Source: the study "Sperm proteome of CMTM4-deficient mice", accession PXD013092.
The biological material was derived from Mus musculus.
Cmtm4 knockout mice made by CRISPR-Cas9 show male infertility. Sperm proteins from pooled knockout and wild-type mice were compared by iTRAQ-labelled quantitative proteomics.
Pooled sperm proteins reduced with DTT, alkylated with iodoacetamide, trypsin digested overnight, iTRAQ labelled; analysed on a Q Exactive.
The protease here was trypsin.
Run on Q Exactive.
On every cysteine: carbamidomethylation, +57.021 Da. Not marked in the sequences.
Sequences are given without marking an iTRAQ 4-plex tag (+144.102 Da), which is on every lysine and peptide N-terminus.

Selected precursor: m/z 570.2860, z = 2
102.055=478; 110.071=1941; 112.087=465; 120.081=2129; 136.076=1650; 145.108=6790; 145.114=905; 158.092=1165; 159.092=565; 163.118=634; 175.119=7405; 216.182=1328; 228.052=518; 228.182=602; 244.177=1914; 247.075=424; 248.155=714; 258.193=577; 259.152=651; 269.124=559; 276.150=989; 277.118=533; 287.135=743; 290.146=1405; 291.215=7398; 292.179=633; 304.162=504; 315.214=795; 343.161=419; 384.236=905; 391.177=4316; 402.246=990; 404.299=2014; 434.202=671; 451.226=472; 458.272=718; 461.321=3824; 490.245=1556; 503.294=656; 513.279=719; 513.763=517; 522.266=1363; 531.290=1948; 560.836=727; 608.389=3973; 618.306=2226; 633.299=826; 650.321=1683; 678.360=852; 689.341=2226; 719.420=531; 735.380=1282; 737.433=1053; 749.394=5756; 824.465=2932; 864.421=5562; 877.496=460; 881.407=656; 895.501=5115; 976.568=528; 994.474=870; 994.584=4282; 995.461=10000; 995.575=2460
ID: MDVQAFER (prob. 0.99)
Mods: only the fixed ones | Elemental formula: C46[13C]3H78N13[15N]O15S | Monoisotopic mass: 1138.5563 Da | Explained intensity: 41% | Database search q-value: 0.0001
Matched peaks: y1 at 175.119, whole tag at 145.108, y6 at 749.394, y7 at 864.421, b2 at 391.177, b4 at 618.306, b5 at 689.341, Imm-F at 120.081, y5 at 650.321, b3 at 490.245, y4 at 522.266, y1-NH3 at 158.092, b1 at 276.150, y5-NH3 at 633.299, y2-NH3 at 287.135, a1 at 248.155, y3-NH3 at 434.202, y2 at 304.162, Imm-E at 102.055, y3 at 451.226, Imm-R-NH3 at 112.087, int DVQ at 343.161